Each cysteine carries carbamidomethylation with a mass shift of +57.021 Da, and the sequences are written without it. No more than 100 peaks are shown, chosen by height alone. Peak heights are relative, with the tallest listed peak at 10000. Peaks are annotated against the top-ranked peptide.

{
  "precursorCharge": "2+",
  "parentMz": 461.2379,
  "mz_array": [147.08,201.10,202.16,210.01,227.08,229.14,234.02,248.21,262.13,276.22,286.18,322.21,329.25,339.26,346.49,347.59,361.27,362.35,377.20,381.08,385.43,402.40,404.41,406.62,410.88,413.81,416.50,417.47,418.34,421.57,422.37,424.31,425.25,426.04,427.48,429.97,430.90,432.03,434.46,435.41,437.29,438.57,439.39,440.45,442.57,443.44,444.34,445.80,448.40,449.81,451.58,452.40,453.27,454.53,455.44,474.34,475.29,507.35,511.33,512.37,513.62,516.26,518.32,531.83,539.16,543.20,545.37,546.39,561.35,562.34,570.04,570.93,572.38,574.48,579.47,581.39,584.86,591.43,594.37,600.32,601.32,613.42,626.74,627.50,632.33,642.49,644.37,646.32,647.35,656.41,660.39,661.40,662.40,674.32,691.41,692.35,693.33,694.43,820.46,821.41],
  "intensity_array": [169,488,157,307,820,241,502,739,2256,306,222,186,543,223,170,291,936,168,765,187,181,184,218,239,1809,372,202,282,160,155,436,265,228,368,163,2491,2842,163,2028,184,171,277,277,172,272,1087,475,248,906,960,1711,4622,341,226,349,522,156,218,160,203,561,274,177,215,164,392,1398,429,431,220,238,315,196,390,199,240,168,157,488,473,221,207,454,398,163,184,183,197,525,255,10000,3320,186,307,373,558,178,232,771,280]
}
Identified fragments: 248.21 [y2 +TK]; 361.27 [y3 +L]; 474.34 [y4 +L]; 545.37 [y5 +A]; 660.39 [y6 +D]; 820.46 [y7 +C]; 410.88 [y7²⁺]; 262.13 [b2 +TC]; 377.20 [b3 +D]; 561.35 [b5 +AL]; 674.32 [b6 +L]; 543.20 [b5-H2O]; 656.41 [b6-H2O]; 452.40 [precursor-H2O²⁺]; 362.35 [y3 M+1]; 475.29 [y4 M+1]; 546.39 [y5 M+1]; 661.40 [y6 M+1]; 821.41 [y7 M+1]
Peptide call: TCDALLTK
ID confidence: 0.99
Elemental formula: C38H68N10O14S; Precursor error: -2.7 ppm; Explained intensity: 48%; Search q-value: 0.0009; Precursor neutral mass: 920.461 Da

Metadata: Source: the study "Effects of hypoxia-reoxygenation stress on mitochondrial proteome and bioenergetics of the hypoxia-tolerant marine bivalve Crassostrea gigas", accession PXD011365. Sample species: Magallana gigas. The sample: material: gill mitochondria; extract: phosphoprotein-enriched mitochondrial proteins. The peptides come from proteins digested with trypsin. Fragment masses are of low resolution, good to about 0.5 m/z.